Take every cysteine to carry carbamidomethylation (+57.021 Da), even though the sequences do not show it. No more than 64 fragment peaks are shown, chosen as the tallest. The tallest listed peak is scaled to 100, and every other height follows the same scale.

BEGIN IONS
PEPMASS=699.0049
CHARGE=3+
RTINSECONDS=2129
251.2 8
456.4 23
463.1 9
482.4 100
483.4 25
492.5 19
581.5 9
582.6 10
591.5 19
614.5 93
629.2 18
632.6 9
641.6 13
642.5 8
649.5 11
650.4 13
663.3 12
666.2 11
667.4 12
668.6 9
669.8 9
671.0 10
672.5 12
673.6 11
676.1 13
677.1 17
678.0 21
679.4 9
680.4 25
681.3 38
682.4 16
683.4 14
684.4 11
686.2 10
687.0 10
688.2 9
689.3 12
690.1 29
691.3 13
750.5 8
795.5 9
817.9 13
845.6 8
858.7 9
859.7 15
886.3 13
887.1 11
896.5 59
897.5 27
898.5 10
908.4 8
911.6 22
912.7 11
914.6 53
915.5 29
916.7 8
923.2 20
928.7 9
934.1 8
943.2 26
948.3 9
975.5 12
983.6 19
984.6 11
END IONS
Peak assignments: [(983.6, "y8"), (923.2, "y16(2+)"), (251.2, "b2"), (681.3, "a6"), (984.6, "y8+i")]
Proposed sequence: HLQDNTFAANPHLESLCK (fairly confident)
Elemental formula: C90H139N27O29S
Theoretical neutral mass: 2093.9953 Da
Precursor error: -1.1 ppm
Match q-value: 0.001
Observed mass: 2093.993 Da

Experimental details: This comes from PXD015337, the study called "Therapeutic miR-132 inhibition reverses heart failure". The sample material stems from Rattus norvegicus. Neonatal rat cardiomyocytes were transfected with pre-miR-132 or a negative control miRNA to study how miR-132 overexpression changes the membrane proteome. The proteomic data support a larger study of antimiR-132 as a heart failure therapy. Experimental condition: material: neonatal rat cardiomyocytes, membrane protein fraction. Cleaved with trypsin. The peptides were measured on Orbitrap Fusion Lumos. Expect fragment mass errors of up to 0.5 m/z.